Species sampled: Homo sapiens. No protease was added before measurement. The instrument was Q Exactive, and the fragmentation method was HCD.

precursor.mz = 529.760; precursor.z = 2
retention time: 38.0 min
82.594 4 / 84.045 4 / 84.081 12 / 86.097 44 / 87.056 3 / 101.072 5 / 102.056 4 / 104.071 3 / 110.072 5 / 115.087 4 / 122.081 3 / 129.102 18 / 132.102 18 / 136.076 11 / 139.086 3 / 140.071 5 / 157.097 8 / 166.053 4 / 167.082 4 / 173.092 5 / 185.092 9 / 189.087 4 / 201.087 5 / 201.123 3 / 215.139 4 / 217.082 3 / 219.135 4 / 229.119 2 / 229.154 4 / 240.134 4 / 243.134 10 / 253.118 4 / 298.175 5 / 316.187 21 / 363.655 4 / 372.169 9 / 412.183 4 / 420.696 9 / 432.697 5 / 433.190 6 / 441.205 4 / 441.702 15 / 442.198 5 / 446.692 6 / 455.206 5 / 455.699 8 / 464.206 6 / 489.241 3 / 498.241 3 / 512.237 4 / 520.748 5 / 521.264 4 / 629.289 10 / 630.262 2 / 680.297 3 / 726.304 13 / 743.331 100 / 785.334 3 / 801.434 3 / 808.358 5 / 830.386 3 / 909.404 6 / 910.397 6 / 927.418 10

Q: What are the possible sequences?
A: LERDDNPSL, 0.99

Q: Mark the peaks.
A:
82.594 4 none / 84.045 4 immonium E-H2O / 84.081 12 none / 86.097 44 immonium L/I / 87.056 3 immonium N / 101.072 5 none / 102.056 4 immonium E / 104.071 3 none / 110.072 5 none / 115.087 4 none / 122.081 3 none / 129.102 18 none / 132.102 18 y1 / 136.076 11 none / 139.086 3 none / 140.071 5 none / 157.097 8 int PS-CO / 166.053 4 none / 167.082 4 int PS-H2O / 173.092 5 none / 185.092 9 int PS / 189.087 4 none / 201.087 5 none / 201.123 3 y2-H2O / 215.139 4 a2 / 217.082 3 none / 219.135 4 y2 / 229.119 2 none / 229.154 4 none / 240.134 4 none / 243.134 10 b2 / 253.118 4 none / 298.175 5 y3-H2O / 316.187 21 y3 / 363.655 4 b6-NH3^2 / 372.169 9 b6^2 / 412.183 4 b7-NH3^2 / 420.696 9 b7^2 / 432.697 5 none / 433.190 6 none / 441.205 4 none / 441.702 15 none / 442.198 5 none / 446.692 6 none / 455.206 5 b8-H2O^2 / 455.699 8 b8-NH3^2 / 464.206 6 none / 489.241 3 none / 498.241 3 none / 512.237 4 none / 520.748 5 none / 521.264 4 none / 629.289 10 b5 / 630.262 2 none / 680.297 3 none / 726.304 13 b6-NH3 / 743.331 100 b6 / 785.334 3 none / 801.434 3 none / 808.358 5 none / 830.386 3 none / 909.404 6 b8-H2O / 910.397 6 b8-NH3 / 927.418 10 b8

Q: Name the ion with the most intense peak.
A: At m/z 743.331: b6, corresponding to the first 6 residues (LERDDN), charge 1+.

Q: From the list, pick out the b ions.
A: b2, b5, b6, b7 and b8.

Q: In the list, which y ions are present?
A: y1, y2 and y3.